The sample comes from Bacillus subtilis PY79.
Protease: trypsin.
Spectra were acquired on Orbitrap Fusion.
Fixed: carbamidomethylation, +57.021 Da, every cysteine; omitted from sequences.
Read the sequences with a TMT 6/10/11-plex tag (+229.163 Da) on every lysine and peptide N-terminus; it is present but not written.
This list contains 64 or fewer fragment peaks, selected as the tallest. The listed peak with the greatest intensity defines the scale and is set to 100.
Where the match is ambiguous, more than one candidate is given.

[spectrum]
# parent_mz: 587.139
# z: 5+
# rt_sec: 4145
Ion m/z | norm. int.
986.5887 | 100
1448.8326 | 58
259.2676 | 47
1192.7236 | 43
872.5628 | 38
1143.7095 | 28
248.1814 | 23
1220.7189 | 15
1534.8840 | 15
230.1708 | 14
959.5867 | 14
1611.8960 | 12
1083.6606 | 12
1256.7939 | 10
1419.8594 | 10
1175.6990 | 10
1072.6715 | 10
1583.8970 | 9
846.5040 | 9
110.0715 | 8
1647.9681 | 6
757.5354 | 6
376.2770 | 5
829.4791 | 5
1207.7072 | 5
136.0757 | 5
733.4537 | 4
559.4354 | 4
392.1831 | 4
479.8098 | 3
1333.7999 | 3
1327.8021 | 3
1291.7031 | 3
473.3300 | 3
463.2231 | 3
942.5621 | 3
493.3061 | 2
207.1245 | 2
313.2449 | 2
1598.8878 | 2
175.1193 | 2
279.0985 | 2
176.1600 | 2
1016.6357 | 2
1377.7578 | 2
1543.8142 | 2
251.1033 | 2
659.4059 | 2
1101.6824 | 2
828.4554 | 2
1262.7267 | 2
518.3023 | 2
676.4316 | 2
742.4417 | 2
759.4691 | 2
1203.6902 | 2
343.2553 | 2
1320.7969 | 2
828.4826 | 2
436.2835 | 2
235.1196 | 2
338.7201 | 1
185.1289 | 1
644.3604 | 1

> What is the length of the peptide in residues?
The peptide is 20 residues long.

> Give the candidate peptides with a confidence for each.
LGKDNPHLDYIAILSM[Oxidation]GSKR [99%]

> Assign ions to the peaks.
175.1193 -> y1 | 676.4316 -> y4 | 338.7201 -> y4^2 | 1207.7072 -> y9 | 1320.7969 -> y10 | 1598.8878 -> y12 | 343.2553 -> b1 | 757.5354 -> b3 | 872.5628 -> b4 | 1083.6606 -> b6 | 1220.7189 -> b7 | 1333.7999 -> b8 | 1448.8326 -> b9 | 1611.8960 -> b10 | 659.4059 -> y4-17 | 759.4691 -> y5-64 | 846.5040 -> y6-64 | 959.5867 -> y7-64 | 1072.6715 -> y8-64 | 1143.7095 -> y9-64 | 1256.7939 -> y10-64 | 1419.8594 -> y11-64 | 1534.8840 -> y12-64 | 1647.9681 -> y13-64 | 1203.6902 -> b7-17 | 1192.7236 -> a7 | 1583.8970 -> a10 | 185.1289 -> int IA | 207.1245 -> int PH-28 | 235.1196 -> int PH | 251.1033 -> int DY-28 | 279.0985 -> int DY | 392.1831 -> int LDY | 463.2231 -> int DYIA | 644.3604 -> int GKDN | 110.0715 -> imm(H) | 136.0757 -> imm(Y) | 230.1708 -> cleaved tag

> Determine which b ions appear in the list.
b1, b3, b4, b6, b7, b8, b9 and b10.

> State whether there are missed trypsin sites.
2, after K3 and K19.

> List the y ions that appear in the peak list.
y1, y4, y9, y10 and y12.